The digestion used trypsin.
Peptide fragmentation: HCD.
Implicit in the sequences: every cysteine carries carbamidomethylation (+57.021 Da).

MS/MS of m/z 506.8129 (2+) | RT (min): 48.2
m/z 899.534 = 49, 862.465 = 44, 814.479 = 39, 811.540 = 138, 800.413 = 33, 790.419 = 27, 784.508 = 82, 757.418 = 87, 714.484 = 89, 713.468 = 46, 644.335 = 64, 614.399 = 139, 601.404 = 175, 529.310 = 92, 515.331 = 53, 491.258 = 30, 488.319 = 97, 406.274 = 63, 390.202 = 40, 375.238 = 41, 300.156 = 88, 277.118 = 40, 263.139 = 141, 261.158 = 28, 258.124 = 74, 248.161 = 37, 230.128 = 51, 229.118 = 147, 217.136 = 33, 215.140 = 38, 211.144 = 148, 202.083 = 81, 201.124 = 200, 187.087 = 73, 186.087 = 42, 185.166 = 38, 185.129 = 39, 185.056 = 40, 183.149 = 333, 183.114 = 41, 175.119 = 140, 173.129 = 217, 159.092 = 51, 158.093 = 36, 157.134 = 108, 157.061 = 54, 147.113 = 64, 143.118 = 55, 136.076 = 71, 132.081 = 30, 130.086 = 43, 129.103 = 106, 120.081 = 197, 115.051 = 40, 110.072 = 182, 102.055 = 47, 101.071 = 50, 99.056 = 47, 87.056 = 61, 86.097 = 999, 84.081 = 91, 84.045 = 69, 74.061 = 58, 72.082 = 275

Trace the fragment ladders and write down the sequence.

Charge 2+ and m/z 506.8129 put the neutral mass of the precursor at 1011.611 Da.

y ions read from the C-terminal end; the starting point is water plus a proton (19.018):
y1 175.119: +156.101 = R
y 515.331: +340.212 = unidentified residues
y 614.399: +99.068 = V
y 713.468: +99.069 = V
y 784.508: +71.040 = A
y 899.534: +115.026 = D
The gap from the last y ion to the whole peptide (MH+) is 113.08, which corresponds to L/I

Series: b; read from: N-terminus; start: a proton (1.007):
b2 229.118: +228.111 = a gap that may be D + L/I, or E + V, or M + P (this step gives no order)
b3 300.156: +71.038 = A

Combined: LDAVV[340.212]R. These steps give only the mass of each gap. I and L are not distinguished.

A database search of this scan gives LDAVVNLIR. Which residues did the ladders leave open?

- NLI: calculated 340.211, observed 340.212
The whole peptide comes to 1011.608 Da, against 1011.611 measured.

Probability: 99%
Peaks accounted for:
y1 +R: 175.119
y4 +NLI: 515.331
y5 +V: 614.399
y6 +V: 713.468
y7 +A: 784.508
y8 +D: 899.534
b2 +LD: 229.118
b3 +A: 300.156
y1-NH3: 158.093
a2: 201.124
Imm-V: 72.082
Imm-L/I: 86.097
Imm-N: 87.056